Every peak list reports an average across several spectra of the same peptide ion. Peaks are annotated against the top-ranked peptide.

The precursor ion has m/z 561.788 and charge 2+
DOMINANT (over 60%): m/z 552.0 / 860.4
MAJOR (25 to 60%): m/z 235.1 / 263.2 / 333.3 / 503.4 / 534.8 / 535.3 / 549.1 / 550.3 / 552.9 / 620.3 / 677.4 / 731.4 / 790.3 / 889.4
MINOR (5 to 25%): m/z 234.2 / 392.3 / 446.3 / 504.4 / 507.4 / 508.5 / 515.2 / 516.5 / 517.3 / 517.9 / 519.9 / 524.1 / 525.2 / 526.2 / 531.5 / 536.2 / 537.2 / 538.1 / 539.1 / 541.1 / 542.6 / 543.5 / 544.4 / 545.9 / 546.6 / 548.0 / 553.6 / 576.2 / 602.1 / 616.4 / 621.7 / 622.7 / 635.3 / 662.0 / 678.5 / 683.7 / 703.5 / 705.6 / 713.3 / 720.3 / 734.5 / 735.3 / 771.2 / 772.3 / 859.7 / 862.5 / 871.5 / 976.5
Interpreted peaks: {"y2 +SK": 234.2, "y3 +V": 333.3, "y4 +I": 446.3, "y5 +G": 503.4, "y6 +L": 616.4, "y7 +D": 731.4, "y8 +E": 860.4, "b2 +DF": 263.2, "b3 +E": 392.3, "b4 +D": 507.4, "b5 +L": 620.3, "b6 +G": 677.4, "b7 +I": 790.3, "b8 +V": 889.4, "b9 +S": 976.5, "b8-18": 871.5, "a2": 235.1, "y5 13C": 504.4, "b6 13C": 678.5}
ID: DFEDLGIVSK
Probability: 99%
Mods: none
Formula: C50H79N11O18
Intensity explained: 43%
Protein's organism: Schizosaccharomyces pombe

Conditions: Source species: Schizosaccharomyces pombe. Ions fragmented via CID. Fragments were measured at unit resolution, so match them within 0.5 m/z.